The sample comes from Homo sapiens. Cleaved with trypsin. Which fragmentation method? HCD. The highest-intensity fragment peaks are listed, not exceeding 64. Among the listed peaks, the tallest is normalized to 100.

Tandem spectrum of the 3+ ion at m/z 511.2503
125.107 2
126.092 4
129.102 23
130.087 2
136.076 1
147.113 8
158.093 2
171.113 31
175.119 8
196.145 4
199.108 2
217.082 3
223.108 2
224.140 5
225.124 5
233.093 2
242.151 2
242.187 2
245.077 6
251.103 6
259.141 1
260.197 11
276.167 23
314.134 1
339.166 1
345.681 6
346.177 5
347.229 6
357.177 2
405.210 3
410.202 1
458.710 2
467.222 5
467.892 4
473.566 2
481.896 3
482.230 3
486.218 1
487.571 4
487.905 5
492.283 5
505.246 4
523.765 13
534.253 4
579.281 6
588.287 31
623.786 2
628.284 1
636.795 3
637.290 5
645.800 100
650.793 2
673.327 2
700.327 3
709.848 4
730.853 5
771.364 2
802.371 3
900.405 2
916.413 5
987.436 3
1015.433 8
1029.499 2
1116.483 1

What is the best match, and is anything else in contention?
[Acetyl]-AKDELNEREETR
Reliability: 0.99

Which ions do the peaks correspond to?
y1-NH3+ = 158.09; y1+ = 175.12; int(DE-CO) = 217.08; b2-H2O+ = 224.14; b2-NH3+ = 225.12; b2+ = 242.15; int(DE) = 245.08; y2-NH3+ = 259.14; y2+ = 276.17; b3-H2O+ = 339.17; y5++ = 345.68; b3+ = 357.18; y3+ = 405.21; y6++ = 410.20; y7-NH3++ = 458.71; y7++ = 467.22; y11+++ = 473.57; b4+ = 486.22; prec-H2O+++ = 505.25; y8++ = 523.77; y4+ = 534.25; y9-H2O++ = 579.28; y9++ = 588.29; y10-H2O++ = 636.80; y10-NH3++ = 637.29; y10++ = 645.80; y5-NH3+ = 673.33; y11++ = 709.85; y6-NH3+ = 802.37; y7-NH3+ = 916.41; y8-NH3+ = 1029.50